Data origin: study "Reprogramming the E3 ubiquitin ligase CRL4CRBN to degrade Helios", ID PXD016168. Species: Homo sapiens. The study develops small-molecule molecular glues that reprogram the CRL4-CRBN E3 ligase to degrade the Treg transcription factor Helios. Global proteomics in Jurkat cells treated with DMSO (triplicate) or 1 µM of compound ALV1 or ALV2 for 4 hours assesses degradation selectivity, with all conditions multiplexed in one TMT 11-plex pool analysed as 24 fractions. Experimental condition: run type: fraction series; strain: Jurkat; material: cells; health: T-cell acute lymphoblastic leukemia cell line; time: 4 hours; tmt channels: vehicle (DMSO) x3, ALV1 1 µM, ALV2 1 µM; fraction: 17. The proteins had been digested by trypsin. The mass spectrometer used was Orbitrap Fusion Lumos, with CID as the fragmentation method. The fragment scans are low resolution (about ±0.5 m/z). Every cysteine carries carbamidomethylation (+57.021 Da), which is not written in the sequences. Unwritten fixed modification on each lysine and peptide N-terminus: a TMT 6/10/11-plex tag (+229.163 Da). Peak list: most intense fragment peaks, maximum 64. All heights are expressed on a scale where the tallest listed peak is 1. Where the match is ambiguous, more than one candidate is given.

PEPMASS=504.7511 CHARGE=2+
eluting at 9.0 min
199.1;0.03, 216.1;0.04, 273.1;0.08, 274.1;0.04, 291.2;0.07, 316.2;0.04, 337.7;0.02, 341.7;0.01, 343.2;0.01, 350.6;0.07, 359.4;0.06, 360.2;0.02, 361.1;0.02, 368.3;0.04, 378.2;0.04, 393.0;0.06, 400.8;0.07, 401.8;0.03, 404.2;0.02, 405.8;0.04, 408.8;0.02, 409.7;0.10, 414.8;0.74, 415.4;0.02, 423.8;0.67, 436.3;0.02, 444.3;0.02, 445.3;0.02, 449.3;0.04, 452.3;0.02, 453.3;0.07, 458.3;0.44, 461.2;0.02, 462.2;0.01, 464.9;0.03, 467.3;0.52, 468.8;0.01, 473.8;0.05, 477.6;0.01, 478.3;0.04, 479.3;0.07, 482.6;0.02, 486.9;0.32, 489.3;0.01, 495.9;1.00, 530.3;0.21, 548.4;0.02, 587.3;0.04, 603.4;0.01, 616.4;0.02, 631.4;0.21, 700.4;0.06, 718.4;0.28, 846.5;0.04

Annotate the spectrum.
y3-18 (273.1), y3 (291.2), y4-18 (360.2), y4 (378.2), b5^2 (423.8), b6^2 (467.3), y5 (479.3), precursor-18^2 (495.9), b2 (530.3), b3 (631.4), b4-18 (700.4), b4 (718.4), b5 (846.5)

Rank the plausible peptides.
YHTSQSG (99%)

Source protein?
Heat shock protein HSP 90-beta (HSP90AB1, P08238), residues 457 to 463.